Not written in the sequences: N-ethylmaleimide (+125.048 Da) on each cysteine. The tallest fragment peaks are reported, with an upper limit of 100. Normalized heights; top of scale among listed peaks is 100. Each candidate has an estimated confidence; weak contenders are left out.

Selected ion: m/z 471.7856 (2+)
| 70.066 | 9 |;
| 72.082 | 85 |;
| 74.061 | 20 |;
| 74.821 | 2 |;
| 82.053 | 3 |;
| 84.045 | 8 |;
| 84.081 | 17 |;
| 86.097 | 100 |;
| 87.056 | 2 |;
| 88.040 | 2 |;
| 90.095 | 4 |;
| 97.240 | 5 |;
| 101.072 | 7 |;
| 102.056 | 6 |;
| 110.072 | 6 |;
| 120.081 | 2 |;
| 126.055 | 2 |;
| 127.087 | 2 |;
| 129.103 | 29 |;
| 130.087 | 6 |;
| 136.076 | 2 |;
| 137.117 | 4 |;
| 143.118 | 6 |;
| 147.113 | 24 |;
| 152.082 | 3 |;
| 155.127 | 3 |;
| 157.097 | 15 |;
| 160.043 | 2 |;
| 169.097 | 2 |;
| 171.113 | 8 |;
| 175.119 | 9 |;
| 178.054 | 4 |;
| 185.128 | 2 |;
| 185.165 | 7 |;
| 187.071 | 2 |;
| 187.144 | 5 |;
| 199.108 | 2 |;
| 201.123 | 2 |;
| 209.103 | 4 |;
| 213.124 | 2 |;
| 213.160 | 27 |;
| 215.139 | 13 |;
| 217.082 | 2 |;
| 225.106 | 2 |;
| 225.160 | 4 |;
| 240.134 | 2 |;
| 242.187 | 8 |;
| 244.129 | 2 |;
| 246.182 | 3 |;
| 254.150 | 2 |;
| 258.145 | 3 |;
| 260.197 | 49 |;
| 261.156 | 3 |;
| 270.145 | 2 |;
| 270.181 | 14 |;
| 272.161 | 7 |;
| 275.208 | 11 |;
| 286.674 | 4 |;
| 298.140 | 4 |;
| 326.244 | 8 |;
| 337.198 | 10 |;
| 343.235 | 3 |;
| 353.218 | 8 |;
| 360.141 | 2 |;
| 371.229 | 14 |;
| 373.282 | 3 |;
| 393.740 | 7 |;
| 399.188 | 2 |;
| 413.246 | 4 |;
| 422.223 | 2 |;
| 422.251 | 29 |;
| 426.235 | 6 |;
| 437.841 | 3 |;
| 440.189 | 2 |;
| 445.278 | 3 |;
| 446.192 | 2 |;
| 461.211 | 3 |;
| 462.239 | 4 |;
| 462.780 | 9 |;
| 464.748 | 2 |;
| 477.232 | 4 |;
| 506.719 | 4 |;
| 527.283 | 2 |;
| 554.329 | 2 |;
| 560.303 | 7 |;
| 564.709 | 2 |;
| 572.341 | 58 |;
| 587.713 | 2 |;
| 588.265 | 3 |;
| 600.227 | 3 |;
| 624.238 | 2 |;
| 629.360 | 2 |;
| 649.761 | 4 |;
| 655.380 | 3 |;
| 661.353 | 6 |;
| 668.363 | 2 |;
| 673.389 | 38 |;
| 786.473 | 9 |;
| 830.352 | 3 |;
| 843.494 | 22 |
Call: VGITPAEKK, 0.99
Modifications: none
Error: +2.2 ppm
Matched intensity: 72%
Bond coverage: 6 of 8
Protein match: Tyrosine--tRNA ligase (TyrRS, Q9VV60)
Position in protein: 2-10
Species: Drosophila melanogaster
Precursor neutral mass: 941.557 Da
Annotation:
immonium P	70.066
immonium V	72.082
immonium T	74.061
immonium E-H2O	84.045
immonium K-NH3	84.081
immonium L/I	86.097
immonium E	102.056
a_2	129.103
y_1-NH3	130.087
internal GI-CO	143.118
y_1	147.113
b_2	157.097
internal PA	169.097
internal GI	171.113
internal IT-CO	187.144
internal TP	199.108
internal IT	215.139
internal EK-H2O	240.134
a_3	242.187
internal GIT-H2O	254.150
internal EK	258.145
internal TPA	270.145
b_3	270.181
internal GIT	272.161
y_2	275.208
y_5²⁺	286.674
internal PAE	298.140
y_6²⁺	337.198
a_4	343.235
b_4-H2O	353.218
b_4	371.229
y_7²⁺	393.740
internal TPAE	399.188
y_8-H2O²⁺	413.246
y_8²⁺	422.251
internal PAEK	426.235
p-H2O²⁺	462.780
y_5-H2O	554.329
y_5	572.341
y_6-H2O	655.380
b_7	668.363
y_6	673.389
y_7	786.473
y_8	843.494

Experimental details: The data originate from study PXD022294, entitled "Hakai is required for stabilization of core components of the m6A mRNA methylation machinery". Species sampled: Drosophila melanogaster. Sample details: strain: S2R+; material: cells; silac mix: Hakai knockdown (heavy) vs lacZ control knockdown (light), forward. Peptides were generated by digestion with trypsin. Instrument = Q Exactive Plus; fragmentation = HCD.